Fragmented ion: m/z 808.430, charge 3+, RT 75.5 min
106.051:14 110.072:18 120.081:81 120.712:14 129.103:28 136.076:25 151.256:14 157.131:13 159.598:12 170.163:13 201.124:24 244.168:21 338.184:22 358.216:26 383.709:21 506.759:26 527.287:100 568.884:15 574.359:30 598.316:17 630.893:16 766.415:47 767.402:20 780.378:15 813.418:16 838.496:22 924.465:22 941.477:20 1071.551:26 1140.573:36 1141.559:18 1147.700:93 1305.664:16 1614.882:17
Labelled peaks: y(5) 527.287, y(6) +A 598.316, y(8) +PA 766.415, y(8)^2+ 383.709, y(11) +FGT 1071.551, b(7) 813.418, b(8) +Q 941.477, b(10) +AQ 1140.573, y(1)-18 129.103, int TV 201.124, immonium F 120.081
Peptide matches:
* IPESWTVQAQLVFGTPAAPPGEK, 0.90
Modified residues: none
Chemical formula: C112H171N27O33
Bond coverage: 7 of 22
Protein match: Putative nitroreductase HBN1 (HBN1, Q96VH4)
Position in protein: 160-182
Taxon: Saccharomyces cerevisiae
Residues the ladder does not order: I1-V7, A9-Q10, L11-V12, F13-T15, P16-A17, P19-K23

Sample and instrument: Organism of origin: Saccharomyces cerevisiae. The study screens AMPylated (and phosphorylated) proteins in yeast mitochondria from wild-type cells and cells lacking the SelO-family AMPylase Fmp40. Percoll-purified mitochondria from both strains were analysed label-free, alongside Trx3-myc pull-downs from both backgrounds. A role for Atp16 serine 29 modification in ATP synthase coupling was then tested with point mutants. The sample was digested using trypsin. Precursor fragmentation: HCD.